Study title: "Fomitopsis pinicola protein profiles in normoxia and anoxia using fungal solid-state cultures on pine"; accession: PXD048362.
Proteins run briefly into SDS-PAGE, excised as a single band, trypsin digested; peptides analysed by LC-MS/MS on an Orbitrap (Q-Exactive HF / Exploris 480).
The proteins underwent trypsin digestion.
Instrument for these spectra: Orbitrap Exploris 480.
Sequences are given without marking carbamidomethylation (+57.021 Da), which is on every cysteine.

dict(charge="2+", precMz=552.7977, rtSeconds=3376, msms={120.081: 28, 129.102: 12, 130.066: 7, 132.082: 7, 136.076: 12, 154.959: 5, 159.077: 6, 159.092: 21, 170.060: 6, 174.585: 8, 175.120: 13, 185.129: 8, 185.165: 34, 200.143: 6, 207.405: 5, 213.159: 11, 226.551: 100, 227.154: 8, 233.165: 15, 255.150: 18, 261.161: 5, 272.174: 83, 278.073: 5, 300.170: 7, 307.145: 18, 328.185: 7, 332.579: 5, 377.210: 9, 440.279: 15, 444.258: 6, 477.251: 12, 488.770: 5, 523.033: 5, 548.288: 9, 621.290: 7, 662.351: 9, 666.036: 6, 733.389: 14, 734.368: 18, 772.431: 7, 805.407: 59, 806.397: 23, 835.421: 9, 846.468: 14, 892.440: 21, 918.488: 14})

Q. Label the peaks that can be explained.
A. 129.10 y1-H2O; 159.09 immonium W; 185.17 a2; 213.16 b2; 307.15 y2; 477.25 y4; 548.29 y5; 734.37 y6; 835.42 y7; 892.44 y8

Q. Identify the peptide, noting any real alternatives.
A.
#1 VLGTWAGLCK (very strong)